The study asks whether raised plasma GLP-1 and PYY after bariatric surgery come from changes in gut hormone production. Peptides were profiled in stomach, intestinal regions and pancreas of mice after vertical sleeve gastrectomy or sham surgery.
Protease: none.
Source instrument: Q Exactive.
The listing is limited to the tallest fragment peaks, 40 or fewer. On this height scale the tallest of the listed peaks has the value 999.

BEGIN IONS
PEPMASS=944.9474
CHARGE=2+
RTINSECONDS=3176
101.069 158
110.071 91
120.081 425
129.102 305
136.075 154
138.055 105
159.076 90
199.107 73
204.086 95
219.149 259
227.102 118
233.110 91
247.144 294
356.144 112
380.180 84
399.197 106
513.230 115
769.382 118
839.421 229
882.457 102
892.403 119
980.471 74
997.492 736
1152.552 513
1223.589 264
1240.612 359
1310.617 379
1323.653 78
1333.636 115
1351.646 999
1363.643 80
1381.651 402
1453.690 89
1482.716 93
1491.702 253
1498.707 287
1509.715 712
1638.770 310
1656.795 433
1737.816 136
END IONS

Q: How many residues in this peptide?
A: 17 residues long.

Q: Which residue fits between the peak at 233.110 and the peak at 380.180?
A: Taking the difference yields 147.070, in agreement with phenylalanine (F), residue mass 147.068.

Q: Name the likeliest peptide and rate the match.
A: GTPEEVRLDPTDAQFVD
Chance of being right: 0.99

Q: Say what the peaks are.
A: imm(Q) (101.069) | imm(F) (120.081) | b2 (159.076) | int(TP) (199.107) | int(FV-28) (219.149) | int(PE) (227.102) | y2 (233.110) | int(FV) (247.144) | int(PEE) (356.144) | y3 (380.180) | int(PTDAQ) (513.230) | b7 (769.382) | y8 (892.403) | b9-17 (980.471) | b9 (997.492) | b12 (1310.617) | b13-18 (1363.643) | b13 (1381.651) | b14-18 (1491.702) | b14 (1509.715) | b15-18 (1638.770) | b15 (1656.795)

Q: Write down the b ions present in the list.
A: b2, b7, b9, b12, b13, b14 and b15.

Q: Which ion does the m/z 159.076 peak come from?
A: The peak at m/z 159.076 is the ion b2, which here means the first 2 residues (GT), charge 1+.

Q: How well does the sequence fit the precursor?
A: Theoretical m/z = 944.9498, thus error = -2.5 ppm.